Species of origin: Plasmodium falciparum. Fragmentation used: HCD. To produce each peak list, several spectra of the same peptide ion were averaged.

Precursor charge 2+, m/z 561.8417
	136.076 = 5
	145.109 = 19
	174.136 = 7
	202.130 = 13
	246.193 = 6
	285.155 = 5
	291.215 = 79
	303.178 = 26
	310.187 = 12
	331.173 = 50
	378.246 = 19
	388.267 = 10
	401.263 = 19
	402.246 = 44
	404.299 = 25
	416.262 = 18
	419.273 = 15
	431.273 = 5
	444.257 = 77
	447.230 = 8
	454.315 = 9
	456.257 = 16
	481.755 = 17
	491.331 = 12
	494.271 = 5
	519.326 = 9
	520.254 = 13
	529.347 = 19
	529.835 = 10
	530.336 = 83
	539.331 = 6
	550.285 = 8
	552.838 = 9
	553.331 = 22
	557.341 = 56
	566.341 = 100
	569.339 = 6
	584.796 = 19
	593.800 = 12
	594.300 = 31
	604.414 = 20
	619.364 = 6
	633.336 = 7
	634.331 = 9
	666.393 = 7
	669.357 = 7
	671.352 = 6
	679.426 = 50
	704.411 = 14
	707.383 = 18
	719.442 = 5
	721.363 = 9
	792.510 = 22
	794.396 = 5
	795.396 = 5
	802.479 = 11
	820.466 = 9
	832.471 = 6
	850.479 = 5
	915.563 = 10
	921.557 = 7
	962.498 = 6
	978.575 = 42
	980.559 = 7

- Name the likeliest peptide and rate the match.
  * [+144.1021]-GELLFQK[+144.1021] (prob. 99%)

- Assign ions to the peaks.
  291.215 y1 +K[+144.1021], 419.273 y2 +Q, 566.341 y3 +F, 679.426 y4 +L, 792.510 y5 +L, 921.557 y6 +E, 202.130 b1 +[+144.1021]-G, 331.173 b2 +E, 444.257 b3 +L, 557.341 b4 +L, 704.411 b5 +F, 832.471 b6 +Q, 401.263 y2-18, 402.246 y2-17, 539.331 b4-18, 174.136 a1, 303.178 a2, 416.262 a3, 529.347 a4, 552.838 precursor-18(2+), 553.331 precursor-17(2+), 145.109 whole tag

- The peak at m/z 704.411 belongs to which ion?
  The peak at m/z 704.411 comes from b5, that is, the first 5 residues (GELLF), charge 1+.

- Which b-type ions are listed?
  b1, b2, b3, b4, b5 and b6.